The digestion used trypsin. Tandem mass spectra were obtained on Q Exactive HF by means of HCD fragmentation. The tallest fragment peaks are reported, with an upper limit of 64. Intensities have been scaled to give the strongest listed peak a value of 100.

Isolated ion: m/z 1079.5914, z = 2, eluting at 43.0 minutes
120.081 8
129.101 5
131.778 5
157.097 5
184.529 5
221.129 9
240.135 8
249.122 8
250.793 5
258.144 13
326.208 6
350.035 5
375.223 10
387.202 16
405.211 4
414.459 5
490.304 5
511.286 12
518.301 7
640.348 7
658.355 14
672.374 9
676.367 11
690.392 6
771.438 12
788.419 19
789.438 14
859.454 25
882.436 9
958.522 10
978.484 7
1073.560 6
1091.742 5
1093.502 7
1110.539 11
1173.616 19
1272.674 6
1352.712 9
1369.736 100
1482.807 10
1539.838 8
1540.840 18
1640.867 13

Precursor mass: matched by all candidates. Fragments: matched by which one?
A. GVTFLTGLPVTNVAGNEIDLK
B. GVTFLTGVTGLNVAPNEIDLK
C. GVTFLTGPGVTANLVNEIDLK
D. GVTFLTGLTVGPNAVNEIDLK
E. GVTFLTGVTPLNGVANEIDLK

GVTFLTGLPVTNVAGNEIDLK, option A. b and y ions matched to peaks: 16 for A, 9 for B, 9 for C, 11 for D and 10 for E.

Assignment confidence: very high, 99%
Peak annotations: immonium F at 120.081, a2 at 129.101, b2 at 157.097, internal TF-CO at 221.129, b3-H2O at 240.135, internal TF at 249.122, b3 at 258.144, y3 at 375.223, b4-H2O at 387.202, b4 at 405.211, a5 at 490.304, internal PVTNV at 511.286, b5 at 518.301, b7-H2O at 658.355, b7 at 676.367, b8-H2O at 771.438, y7 at 788.419, b8 at 789.438, y8 at 859.454, y9 at 958.522, y11 at 1173.616, y12 at 1272.674, y13-NH3 at 1352.712, y13 at 1369.736, y14 at 1482.807, y15 at 1539.838, y16 at 1640.867